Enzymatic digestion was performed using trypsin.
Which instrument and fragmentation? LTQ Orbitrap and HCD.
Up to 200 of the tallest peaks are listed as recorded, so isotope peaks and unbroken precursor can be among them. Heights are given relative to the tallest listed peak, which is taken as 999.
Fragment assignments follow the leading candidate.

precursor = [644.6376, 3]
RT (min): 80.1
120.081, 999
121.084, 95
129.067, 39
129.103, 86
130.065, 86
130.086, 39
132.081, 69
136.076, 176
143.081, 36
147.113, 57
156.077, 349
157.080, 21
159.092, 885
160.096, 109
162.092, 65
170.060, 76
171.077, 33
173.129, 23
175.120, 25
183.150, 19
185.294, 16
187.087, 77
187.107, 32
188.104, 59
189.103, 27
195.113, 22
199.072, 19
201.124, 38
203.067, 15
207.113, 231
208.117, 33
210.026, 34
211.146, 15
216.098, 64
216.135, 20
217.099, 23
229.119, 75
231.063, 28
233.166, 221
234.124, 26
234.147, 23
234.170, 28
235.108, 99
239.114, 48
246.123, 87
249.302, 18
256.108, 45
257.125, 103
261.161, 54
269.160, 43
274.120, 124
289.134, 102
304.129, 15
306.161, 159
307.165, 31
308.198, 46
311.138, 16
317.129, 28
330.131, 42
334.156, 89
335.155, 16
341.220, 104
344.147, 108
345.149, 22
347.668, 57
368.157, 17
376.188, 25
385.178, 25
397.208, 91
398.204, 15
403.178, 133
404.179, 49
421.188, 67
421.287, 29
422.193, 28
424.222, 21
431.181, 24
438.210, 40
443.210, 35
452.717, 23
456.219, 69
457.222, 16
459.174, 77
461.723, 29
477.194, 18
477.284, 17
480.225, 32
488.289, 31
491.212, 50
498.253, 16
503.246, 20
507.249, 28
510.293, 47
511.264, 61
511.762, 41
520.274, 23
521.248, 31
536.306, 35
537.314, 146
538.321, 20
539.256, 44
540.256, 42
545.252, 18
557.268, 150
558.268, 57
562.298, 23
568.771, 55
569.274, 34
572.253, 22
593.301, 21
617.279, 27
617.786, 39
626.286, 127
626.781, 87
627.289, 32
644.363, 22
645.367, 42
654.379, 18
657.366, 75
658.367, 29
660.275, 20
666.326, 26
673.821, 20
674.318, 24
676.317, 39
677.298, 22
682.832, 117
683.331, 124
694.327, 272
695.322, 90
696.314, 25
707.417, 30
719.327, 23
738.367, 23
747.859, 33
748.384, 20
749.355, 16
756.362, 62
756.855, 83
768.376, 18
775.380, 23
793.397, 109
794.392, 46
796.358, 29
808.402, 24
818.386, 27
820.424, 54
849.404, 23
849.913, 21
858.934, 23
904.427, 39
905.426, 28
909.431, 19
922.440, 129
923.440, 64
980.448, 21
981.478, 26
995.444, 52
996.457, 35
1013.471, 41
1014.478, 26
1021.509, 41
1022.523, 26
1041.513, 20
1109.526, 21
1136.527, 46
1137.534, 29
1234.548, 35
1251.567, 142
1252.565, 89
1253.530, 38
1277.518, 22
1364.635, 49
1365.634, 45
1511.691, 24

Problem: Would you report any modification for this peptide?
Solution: No.

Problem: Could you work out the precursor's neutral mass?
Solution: Take the m/z, subtract 1.00728, multiply what remains by 3, and you get 1930.891 Da.

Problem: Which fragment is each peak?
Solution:
| m/z | ion |
|---|---|
| 156.077 | y1 |
| 257.125 | y2 |
| 129.067 | y2 2+ |
| 456.219 | y4 |
| 557.268 | y5 |
| 694.327 | y6 |
| 347.668 | y6 2+ |
| 793.397 | y7 |
| 922.440 | y8 |
| 461.723 | y8 2+ |
| 1021.509 | y9 |
| 511.264 | y9 2+ |
| 1136.527 | y10 |
| 568.771 | y10 2+ |
| 1251.567 | y11 |
| 626.286 | y11 2+ |
| 1364.635 | y12 |
| 682.832 | y12 2+ |
| 756.362 | y13 2+ |
| 849.404 | y14 2+ |
| 235.108 | b2 |
| 421.188 | b3 |
| 239.114 | y2-H2O |
| 368.157 | y3-NH3 |
| 438.210 | y4-H2O |
| 539.256 | y5-H2O |
| 676.317 | y6-H2O |
| 677.298 | y6-NH3 |
| 775.380 | y7-H2O |
| 904.427 | y8-H2O |
| 452.717 | y8-H2O 2+ |
| 1234.548 | y11-NH3 |
| 617.279 | y11-H2O 2+ |
| 673.821 | y12-H2O 2+ |
| 674.318 | y12-NH3 2+ |
| 403.178 | b3-H2O |
| 207.113 | a2 |
| 201.124 | int ID-CO |
| 203.067 | int DD-CO |
| 229.119 | int ID |
| 231.063 | int DD |
| 233.166 | int FI-CO |
| 246.123 | int SW-CO |
| 256.108 | int SW-H2O |
| 261.161 | int FI |
| 274.120 | int SW |
| 306.161 | int WF-CO |
| 330.131 | int DDV |
| 334.156 | int WF |
| 344.147 | int IDD |
| 376.188 | int FID |
| 459.174 | int DDVE |
| 491.212 | int FIDD |
| 120.081 | F immonium |
| 159.092 | W immonium |
| 121.084 | F immonium M+1 |
| 157.080 | y1 M+1 |
| 160.096 | W immonium M+1 |
| 208.117 | a2 M+1 |
| 234.170 | int FI-CO M+1 |
| 307.165 | int WF-CO M+1 |
| 345.149 | int IDD M+1 |
| 404.179 | b3-H2O M+1 |
| 422.193 | b3 M+1 |
| 457.222 | y4 M+1 |
| 511.762 | y9 2+ M+1 |
| 558.268 | y5 M+1 |
| 569.274 | y10 2+ M+1 |
| 617.786 | y11-H2O 2+ M+1 |
| 683.331 | y12 2+ M+1 |
| 849.913 | y14 2+ M+1 |
| 905.426 | y8-H2O M+1 |
| 923.440 | y8 M+1 |
| 1137.534 | y10 M+1 |
| 1252.565 | y11 M+1 |
| 1365.634 | y12 M+1 |

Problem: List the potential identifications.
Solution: FSWFIDDVEVHTAQTH (99%)